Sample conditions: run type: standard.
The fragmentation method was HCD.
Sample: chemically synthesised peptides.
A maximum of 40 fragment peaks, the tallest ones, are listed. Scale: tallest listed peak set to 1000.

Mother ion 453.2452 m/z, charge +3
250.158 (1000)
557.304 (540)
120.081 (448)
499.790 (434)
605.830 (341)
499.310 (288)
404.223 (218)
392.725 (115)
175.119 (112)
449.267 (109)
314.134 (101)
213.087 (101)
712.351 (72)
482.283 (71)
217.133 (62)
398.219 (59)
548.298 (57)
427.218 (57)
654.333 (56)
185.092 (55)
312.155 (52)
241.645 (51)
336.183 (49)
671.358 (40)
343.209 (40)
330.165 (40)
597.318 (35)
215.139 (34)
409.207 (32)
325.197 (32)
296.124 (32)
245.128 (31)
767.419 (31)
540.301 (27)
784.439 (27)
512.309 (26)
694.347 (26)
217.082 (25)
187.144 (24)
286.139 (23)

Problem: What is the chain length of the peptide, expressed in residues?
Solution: Its length is 12 residues.

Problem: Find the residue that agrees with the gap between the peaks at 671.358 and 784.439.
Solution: Between the peaks lies a gap of 113.081, matching leucine or isoleucine (L/I), for which the residue mass is 113.084.

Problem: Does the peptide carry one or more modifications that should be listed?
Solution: No, none to report.

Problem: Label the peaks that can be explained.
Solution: 175.119 y_1, 499.310 y_4, 250.158 y_4^2+, 671.358 y_6, 336.183 y_6^2+, 784.439 y_7, 392.725 y_7^2+, 449.267 y_8^2+, 499.790 y_9^2+, 557.304 y_10^2+, 605.830 y_11^2+, 404.223 y_11^3+, 245.128 b_2, 482.283 y_4-NH3, 241.645 y_4-NH3^2+, 654.333 y_6-NH3, 767.419 y_7-NH3, 548.298 y_10-H2O^2+, 217.133 a_2, 185.092 int. PD-CO, 187.144 int. TL-CO, 213.087 int. PD, 215.139 int. TL, 217.082 int. DT, 286.139 int. LGD, 296.124 int. PDT-H2O, 312.155 int. DTL-H2O, 314.134 int. PDT, 325.197 int. PAR, 330.165 int. DTL, 427.218 int. PDTL, 540.301 int. PDTLL, 120.081 immonium F

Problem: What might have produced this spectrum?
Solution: {"FPDTLLGDPARR": "almost certain, 99%"}